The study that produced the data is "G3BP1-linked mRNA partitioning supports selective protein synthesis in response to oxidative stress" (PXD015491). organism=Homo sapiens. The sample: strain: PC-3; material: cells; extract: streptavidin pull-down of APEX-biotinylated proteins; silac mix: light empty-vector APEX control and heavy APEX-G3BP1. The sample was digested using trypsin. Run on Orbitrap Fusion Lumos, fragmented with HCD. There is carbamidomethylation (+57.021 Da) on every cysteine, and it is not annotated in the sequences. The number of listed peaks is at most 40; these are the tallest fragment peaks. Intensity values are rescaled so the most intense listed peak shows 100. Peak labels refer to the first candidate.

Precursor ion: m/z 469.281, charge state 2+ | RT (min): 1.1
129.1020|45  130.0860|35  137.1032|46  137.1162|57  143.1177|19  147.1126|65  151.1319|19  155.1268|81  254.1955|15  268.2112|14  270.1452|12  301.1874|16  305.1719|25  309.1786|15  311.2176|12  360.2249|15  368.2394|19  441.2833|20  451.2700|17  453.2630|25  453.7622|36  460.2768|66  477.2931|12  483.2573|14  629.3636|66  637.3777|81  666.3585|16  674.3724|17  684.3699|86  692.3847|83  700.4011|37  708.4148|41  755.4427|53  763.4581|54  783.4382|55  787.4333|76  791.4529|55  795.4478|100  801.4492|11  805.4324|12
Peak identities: 451.27 = y3; 708.41 = y5; 763.46 = b6; 791.45 = y6-H2O; 368.24 = b3-H2O; 460.28 = parent-H2O++
Top candidate: KTRTLYR
Match probability: 70%
Lower-ranked matches: something unlisted, probability 30%
Neutral mass: 936.547 Da